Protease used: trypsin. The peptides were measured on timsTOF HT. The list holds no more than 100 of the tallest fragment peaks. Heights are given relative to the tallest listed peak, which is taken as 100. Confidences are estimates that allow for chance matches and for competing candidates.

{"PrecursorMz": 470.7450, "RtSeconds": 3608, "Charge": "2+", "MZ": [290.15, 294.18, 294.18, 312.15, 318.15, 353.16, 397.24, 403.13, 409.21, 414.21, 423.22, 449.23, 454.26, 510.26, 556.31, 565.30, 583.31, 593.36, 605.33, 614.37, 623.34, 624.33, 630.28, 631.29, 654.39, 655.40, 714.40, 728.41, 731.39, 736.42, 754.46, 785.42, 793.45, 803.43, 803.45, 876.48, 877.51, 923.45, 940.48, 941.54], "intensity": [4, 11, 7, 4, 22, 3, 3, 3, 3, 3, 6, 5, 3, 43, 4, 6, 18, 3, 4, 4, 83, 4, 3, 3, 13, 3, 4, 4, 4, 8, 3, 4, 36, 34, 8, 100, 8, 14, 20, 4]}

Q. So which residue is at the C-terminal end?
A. The residue is lysine (K).

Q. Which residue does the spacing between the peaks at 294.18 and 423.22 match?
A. Between the peaks lies a gap of 129.04, matching glutamate (E), for which the residue mass is 129.04.

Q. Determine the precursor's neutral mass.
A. Taking the proton mass 1.00728 off the m/z and then multiplying by 2 gives 939.475 Da.

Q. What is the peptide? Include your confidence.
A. M(+15.99)GLLSEFK, near certain, 99%

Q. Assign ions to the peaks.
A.
290.15	a3
294.18	y2
318.15	b3
423.22	y3
454.26	b5-CH4SO
510.26	y4
583.31	b6-CH4SO
605.33	y5-H2O
623.34	y5
736.42	y6
793.45	y7
940.48	precursor

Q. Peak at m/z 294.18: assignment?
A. m/z 294.18 represents y2, namely the last 2 residues (FK), charge 1+.

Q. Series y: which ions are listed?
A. y2, y3, y4, y5, y6 and y7.

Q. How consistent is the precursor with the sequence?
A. Compared with the calculated m/z (470.7441), the error amounts to +2.0 ppm.

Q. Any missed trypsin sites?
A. Count: 0.